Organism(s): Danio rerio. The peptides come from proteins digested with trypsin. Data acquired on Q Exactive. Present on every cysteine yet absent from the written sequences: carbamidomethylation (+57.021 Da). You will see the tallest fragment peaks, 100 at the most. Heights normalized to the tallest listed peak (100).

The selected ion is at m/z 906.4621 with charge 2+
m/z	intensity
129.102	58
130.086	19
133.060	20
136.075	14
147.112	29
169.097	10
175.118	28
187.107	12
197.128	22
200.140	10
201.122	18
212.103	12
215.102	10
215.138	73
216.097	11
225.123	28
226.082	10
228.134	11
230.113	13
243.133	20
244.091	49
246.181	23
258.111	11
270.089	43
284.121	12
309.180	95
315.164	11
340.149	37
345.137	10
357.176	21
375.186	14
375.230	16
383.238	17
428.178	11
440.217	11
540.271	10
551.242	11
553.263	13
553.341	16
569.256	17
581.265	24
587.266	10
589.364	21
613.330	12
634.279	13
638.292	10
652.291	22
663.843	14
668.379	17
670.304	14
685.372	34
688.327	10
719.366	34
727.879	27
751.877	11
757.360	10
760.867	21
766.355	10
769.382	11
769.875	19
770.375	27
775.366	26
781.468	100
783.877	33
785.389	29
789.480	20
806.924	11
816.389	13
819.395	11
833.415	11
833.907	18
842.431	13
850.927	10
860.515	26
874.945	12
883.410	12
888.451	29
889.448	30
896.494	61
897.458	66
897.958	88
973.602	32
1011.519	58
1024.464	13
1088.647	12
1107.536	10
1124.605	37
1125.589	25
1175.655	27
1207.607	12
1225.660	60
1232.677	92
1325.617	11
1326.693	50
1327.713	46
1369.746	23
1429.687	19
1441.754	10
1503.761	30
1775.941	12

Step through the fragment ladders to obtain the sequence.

The neutral mass of the precursor (m/z 906.4621, 2+) is 1810.910 Da.

y ions, from the C-terminus, starting at water plus a proton (19.018):
y1 147.112: +128.094 = K
y2 246.181: +99.069 = V
y3 383.238: +137.057 = H
y5 668.379: +285.141 = a gap, perhaps E + R, or V + W
y6 781.468: +113.089 = L/I
y7 896.494: +115.026 = D
y8 1011.519: +115.025 = D
y9 1124.605: +113.086 = L/I
y10 1225.660: +101.055 = T
y11 1326.693: +101.033 = T
Step from the final y ion to the whole peptide (MH+): 485.22 = an unread stretch

From the N-terminus, the b series, with one proton (1.007) as its origin:
b2 243.133: +242.126 = a gap, perhaps E + L/I, or K + N
b(n) 587.266: +344.133 = an unread stretch
b(n) 688.327: +101.061 = T
b(n) 1429.687: +741.360 = an unread stretch
Final b -> MH+ less water: 364.22 = an unread stretch

The complement of y 1326.693 lies 243.10 from b 243.133: a gap, perhaps D + Q, or E + N, or G + W

Reading, N- to C-terminus: <gap 242.126><gap 243.10>TTLDDL<gap 285.141>HVK (unresolved stretches are given as masses). L stands for leucine or isoleucine, which have the same mass.

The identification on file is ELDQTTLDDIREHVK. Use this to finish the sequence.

- EL: calculated 242.127, observed 242.126
- DQ: calculated 243.086, observed 243.10
- RE: calculated 285.144, observed 285.141
The peptide's calculated mass is 1810.906 Da.

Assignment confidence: 99%
What each peak is: 129.10 = y1-18; 130.09 = y1-17; 147.11 = y1; 212.10 = int QT-18; 215.14 = a2; 216.10 = int DQ-28; 225.12 = b2-18; 230.11 = int QT; 243.13 = b2; 244.09 = int DQ; 246.18 = y2; 340.15 = b3-18; 357.18 = int LDQ; 383.24 = y3; 569.26 = b5-18; 587.27 = b5; 613.33 = y10^2+; 663.84 = y11^2+; 668.38 = y5; 670.30 = b6-18; 688.33 = b6; 719.37 = y12-17^2+; 727.88 = y12^2+; 775.37 = b13-17^2+; 781.47 = y6; 783.88 = b13^2+; 785.39 = y13^2+; 833.42 = b14^2+; 896.49 = y7; 897.46 = precursor-18^2+; 897.96 = precursor-17^2+; 1011.52 = y8; 1124.61 = y9; 1225.66 = y10; 1326.69 = y11; 1429.69 = b12